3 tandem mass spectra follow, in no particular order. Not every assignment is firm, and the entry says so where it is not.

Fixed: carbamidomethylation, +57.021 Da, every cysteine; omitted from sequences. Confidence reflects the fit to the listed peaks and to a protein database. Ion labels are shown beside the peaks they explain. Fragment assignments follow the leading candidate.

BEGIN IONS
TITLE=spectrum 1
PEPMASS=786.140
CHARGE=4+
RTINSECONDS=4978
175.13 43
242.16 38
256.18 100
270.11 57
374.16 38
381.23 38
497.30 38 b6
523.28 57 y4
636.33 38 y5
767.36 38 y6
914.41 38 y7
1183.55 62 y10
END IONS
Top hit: ALALGASSVMIGSLLAGTEESPGDFMIYQGR - tentative, 60%

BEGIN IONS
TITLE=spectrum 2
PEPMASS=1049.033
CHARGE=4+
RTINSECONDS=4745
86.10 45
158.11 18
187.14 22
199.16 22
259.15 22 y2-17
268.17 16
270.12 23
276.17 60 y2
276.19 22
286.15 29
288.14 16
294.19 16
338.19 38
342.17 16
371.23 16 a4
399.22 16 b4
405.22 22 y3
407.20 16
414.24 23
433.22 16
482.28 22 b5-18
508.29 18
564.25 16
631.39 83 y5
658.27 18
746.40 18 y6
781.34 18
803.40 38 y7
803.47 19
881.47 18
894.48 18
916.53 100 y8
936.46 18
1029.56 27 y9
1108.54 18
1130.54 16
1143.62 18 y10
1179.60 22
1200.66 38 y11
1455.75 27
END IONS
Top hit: IVGETIYLTAIQEDSHVIAPASTPIDEEGNILGDLIETR - fair, 80%; or VVGETIYLTAIQEDSHIIAPASTPIDEEGNILGDLIETR - speculative, 10%
More than one sequence is compatible with the scan.

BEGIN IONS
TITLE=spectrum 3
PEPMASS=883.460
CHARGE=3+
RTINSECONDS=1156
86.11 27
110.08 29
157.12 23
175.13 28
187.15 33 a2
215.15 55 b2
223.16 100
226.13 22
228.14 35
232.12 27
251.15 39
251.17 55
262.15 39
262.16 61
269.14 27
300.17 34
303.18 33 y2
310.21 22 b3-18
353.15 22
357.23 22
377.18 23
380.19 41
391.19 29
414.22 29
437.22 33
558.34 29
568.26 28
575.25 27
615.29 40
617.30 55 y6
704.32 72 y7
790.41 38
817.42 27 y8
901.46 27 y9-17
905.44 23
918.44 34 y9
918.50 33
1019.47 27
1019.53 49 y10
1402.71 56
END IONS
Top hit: TLIDVGLGYITLGQNATTLSGGEAQR - good, 90%
PTMs: none; Formula: C114H190N32O40; Explained intensity: 28%; Stretches of unproven order: T1-L2, I3-A16, G21-A24, Q25-R26

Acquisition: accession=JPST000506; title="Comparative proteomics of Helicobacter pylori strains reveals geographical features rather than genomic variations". The sample: organism: Helicobacter pylori. Peptides were produced with trypsin as the protease.